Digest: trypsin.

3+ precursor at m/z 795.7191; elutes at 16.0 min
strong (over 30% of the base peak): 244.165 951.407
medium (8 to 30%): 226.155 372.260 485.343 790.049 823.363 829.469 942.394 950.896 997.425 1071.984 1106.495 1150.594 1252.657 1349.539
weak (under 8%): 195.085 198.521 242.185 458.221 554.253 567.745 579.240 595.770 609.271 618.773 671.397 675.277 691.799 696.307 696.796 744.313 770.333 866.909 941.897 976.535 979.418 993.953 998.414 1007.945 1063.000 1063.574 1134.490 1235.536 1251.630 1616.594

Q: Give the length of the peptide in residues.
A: 22 amino acid residues.

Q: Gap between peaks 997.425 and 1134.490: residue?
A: The two peaks differ by 137.065; this matches histidine (H), residue mass 137.059.

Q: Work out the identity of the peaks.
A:
244.165,y2+ +PK
372.260,y3+ +K
485.343,y4+ +I
671.397,y6+ +AD
829.469,y8+ +GT
976.535,y9+ +F
1063.574,y10+ +S
1150.594,y11+ +S
1251.630,y12+ +T
823.363,b7+
997.425,b9+ +SS
1134.490,b10+ +H
567.745,b10++
1235.536,b11+ +T
950.896,b18++
226.155,y2-H2O+
554.253,b5-NH3+
979.418,b9-H2O+
609.271,b11-H2O++
696.307,b13-H2O++
696.796,b13-NH3++
770.333,b14-NH3++
941.897,b18-H2O++
942.394,b18-NH3++
1063.000,b20-NH3++
1106.495,a10+
790.049,precursor-NH3+++
242.185,internal IK

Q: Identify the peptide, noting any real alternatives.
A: ALDDRHDSSHTSSFGTADIKPK
P(correct): 99%
Lower-ranked matches: none close